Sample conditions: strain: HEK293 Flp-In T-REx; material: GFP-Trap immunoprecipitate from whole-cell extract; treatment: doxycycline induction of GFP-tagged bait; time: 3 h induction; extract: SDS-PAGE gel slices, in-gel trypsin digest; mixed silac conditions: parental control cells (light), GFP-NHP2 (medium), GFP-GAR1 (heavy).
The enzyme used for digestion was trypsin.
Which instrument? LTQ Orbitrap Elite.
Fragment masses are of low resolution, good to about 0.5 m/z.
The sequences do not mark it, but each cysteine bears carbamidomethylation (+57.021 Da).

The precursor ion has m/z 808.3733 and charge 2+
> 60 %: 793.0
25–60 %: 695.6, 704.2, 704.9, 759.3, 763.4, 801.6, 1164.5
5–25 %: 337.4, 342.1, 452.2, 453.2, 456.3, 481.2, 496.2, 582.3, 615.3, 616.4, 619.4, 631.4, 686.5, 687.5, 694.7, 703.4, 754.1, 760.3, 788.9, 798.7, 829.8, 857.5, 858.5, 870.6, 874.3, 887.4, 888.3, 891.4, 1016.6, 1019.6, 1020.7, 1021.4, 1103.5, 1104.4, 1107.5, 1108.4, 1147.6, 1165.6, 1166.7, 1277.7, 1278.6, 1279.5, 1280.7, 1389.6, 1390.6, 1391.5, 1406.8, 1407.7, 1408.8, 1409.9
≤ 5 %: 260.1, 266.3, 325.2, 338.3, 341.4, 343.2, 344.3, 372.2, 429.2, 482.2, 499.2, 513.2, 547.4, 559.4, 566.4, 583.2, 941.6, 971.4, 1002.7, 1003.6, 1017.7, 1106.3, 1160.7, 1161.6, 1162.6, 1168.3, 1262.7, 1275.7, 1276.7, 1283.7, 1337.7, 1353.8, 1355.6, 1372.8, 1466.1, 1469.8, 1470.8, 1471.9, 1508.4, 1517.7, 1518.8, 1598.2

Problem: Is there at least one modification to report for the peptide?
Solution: Yep: a SILAC label on K15.

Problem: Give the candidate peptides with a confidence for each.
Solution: {"IVENGSEQGSYDADK[+4.0251]": "almost certain, 99%"}

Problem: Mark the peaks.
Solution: y(2) 266.3, y(3) 337.4, b(3) 342.1, y(4) 452.2, b(4) 456.3, b(5)-NH3 496.2, b(5) 513.2, b(6)-H2O 582.3, y(5) 615.3, y(7) 759.3, b(8) 857.5, y(8) 887.4, y(10) 1103.5, y(10) 13C 1104.4, b(11) 1164.5, b(11) 13C 1165.6, b(12) 1279.5, b(12) 13C 1280.7

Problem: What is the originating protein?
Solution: Protein SHQ1 homolog (SHQ1, Q6PI26), residues 55 to 69.